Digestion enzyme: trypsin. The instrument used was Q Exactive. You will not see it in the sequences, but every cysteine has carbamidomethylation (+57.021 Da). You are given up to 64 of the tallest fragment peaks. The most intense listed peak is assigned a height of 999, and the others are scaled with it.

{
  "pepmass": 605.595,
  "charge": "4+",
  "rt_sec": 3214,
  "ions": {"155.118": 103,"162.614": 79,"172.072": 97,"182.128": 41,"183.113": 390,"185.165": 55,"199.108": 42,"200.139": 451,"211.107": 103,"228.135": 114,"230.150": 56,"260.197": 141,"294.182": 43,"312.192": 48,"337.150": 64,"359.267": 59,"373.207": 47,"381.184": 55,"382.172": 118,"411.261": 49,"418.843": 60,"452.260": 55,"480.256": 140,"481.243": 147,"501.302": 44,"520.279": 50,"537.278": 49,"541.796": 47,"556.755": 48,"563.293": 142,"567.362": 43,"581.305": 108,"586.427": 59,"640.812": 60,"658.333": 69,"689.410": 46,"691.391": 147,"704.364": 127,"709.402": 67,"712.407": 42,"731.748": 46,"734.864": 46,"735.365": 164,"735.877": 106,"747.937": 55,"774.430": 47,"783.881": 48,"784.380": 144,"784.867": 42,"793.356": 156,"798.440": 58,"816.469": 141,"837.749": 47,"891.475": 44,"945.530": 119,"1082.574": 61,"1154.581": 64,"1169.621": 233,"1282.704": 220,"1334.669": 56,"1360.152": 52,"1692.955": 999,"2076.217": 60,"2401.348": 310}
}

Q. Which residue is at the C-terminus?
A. Residue: lysine (K).

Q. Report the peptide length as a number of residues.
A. It contains 22 residues.

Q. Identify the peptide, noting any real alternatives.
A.
* QVGNVTKPTIVISHEDDKVVIK, probability 0.99

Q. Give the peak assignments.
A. 172.072 -> int(GN), 199.108 -> int(PT), 200.139 -> a2, 211.107 -> b2-NH3, 228.135 -> b2, 230.150 -> int(TK), 260.197 -> y2, 294.182 -> int(PTI-H2O), 312.192 -> int(PTI), 359.267 -> y3, 381.184 -> b4-H2O, 382.172 -> b4-NH3, 411.261 -> int(PTIV), 480.256 -> b5-H2O, 481.243 -> b5-NH3, 541.796 -> y9(2+), 581.305 -> b6-H2O, 586.427 -> y5, 691.391 -> y12(2+), 709.402 -> b7-H2O, 712.407 -> y19(3+), 747.937 -> y13(2+), 798.440 -> y14(2+), 816.469 -> y7, 945.530 -> y8, 1082.574 -> y9, 1169.621 -> y10, 1282.704 -> y11, 1692.955 -> y15